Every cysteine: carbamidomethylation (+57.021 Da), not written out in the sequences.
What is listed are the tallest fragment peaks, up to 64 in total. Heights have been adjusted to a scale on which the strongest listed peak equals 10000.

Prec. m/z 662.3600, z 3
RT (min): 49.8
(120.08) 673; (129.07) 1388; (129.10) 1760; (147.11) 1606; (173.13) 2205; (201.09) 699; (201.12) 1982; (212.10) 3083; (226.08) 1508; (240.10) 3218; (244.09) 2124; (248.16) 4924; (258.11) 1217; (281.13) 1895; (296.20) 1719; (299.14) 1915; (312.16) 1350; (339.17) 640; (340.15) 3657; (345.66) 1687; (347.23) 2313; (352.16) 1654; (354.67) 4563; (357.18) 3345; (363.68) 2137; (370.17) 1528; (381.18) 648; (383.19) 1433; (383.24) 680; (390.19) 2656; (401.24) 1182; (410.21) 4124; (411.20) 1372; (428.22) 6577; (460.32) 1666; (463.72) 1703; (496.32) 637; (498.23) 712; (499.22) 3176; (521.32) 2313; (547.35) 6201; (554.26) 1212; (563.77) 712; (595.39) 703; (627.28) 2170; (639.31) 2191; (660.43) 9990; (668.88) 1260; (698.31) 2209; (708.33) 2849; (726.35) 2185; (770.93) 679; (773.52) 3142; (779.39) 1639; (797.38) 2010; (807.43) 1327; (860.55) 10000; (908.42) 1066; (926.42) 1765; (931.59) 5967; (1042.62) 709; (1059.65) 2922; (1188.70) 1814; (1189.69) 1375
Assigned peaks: 147.11 is y1 +K | 248.16 is y2 +T | 347.23 is y3 +V | 460.32 is y4 +L | 547.35 is y5 +S | 660.43 is y6 +L | 773.52 is y7 +I | 860.55 is y8 +S | 931.59 is y9 +A | 1059.65 is y10 +Q | 1188.70 is y11 +E | 244.09 is b2 +QD | 357.18 is b3 +L | 428.22 is b4 +A | 639.31 is b6 +PN | 726.35 is b7 +S | 797.38 is b8 +A | 926.42 is b9 +E | 129.10 is y1-H2O | 1042.62 is y10-NH3 | 521.32 is y10-H2O²⁺ | 770.93 is y15-NH3²⁺ | 226.08 is b2-H2O | 339.17 is b3-H2O | 340.15 is b3-NH3 | 410.21 is b4-H2O | 708.33 is b7-H2O | 908.42 is b9-H2O | 173.13 is internal-SI-CO | 201.09 is internal-AE | 201.12 is internal-SI | 212.10 is internal-PN | 240.10 is internal-EQ-H2O | 258.11 is internal-EQ | 281.13 is internal-PNS-H2O | 299.14 is internal-PNS | 370.17 is internal-APNS | 401.24 is internal-SILS | 499.22 is internal-PNSAE | 627.28 is internal-PNSAEQ
Shortlist:
1. QDLAPNSAEQASILSLVTK (prob. 0.99)
Modified residues: none; Elemental formula: C85H145N23O31; Theoretical neutral mass: 1984.0477 Da; Share of listed intensity explained: 76%; Backbone bonds with an ion: 16 of 18; Source protein: Interleukin enhancer-binding factor 2 (ILF2, Q12905); Location: 62-80; Neutral mass: 1984.058 Da

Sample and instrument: The sample derives from Homo sapiens. The method of fragmentation was HCD.